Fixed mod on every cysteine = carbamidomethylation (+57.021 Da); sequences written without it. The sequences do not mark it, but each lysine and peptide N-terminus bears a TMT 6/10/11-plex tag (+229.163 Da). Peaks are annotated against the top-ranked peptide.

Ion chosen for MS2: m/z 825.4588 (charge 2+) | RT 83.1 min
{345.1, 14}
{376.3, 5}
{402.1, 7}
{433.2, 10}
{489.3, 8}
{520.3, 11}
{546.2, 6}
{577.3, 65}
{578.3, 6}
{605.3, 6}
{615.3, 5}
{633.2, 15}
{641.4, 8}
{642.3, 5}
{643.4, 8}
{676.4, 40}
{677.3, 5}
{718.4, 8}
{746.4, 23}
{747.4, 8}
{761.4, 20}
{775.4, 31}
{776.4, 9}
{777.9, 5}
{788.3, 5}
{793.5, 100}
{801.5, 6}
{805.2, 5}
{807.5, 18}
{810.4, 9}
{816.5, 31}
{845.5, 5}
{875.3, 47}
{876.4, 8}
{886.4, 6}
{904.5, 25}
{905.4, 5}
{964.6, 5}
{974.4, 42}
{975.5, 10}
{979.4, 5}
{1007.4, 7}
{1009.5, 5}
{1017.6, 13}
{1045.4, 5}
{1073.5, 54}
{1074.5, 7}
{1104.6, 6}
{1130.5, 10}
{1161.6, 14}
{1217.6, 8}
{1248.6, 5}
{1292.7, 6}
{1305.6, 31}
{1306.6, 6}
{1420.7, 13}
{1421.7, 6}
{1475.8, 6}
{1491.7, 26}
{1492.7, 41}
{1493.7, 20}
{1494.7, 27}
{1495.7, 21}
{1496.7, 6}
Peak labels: 376.3: y(1) +K, 433.2: y(2) +G, 520.3: y(3) +S, 577.3: y(4) +G, 676.4: y(5) +V, 775.4: y(6) +V, 904.5: y(7) +E, 1017.6: y(8) +I, 1104.6: y(9) +S, 1161.6: y(10) +G, 1248.6: y(11) +S, 1305.6: y(12) +G, 345.1: b(1) +D, 402.1: b(2) +G, 489.3: b(3) +S, 546.2: b(4) +G, 633.2: b(5) +S, 746.4: b(6) +I, 875.3: b(7) +E, 974.4: b(8) +V, 1073.5: b(9) +V, 1130.5: b(10) +G, 1217.6: b(11) +S, 886.4: y(7)-H2O, 615.3: b(5)-H2O, 605.3: a(5), 816.5: precursor-H2O^2+, 578.3: y(4) 13C, 677.3: y(5) 13C, 747.4: b(6) 13C, 776.4: y(6) 13C, 876.4: b(7) 13C, 905.4: y(7) 13C, 975.5: b(8) 13C, 1074.5: b(9) 13C, 1306.6: y(12) 13C
Interpretation: DGSGSIEVVGSGK (99%)
Elemental formula: C64[13C]8H122N16[15N]2O25
Error: -0.4 ppm
Cleavages seen: 12 of 12
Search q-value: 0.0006
Order taken from the database: none

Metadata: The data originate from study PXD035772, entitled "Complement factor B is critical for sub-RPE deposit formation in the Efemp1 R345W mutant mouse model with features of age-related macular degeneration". The material is from Mus musculus. Cleavage enzyme: trypsin. These are CID spectra acquired on Orbitrap Fusion Lumos. Low-resolution MS/MS; allow 0.5 m/z on fragment masses.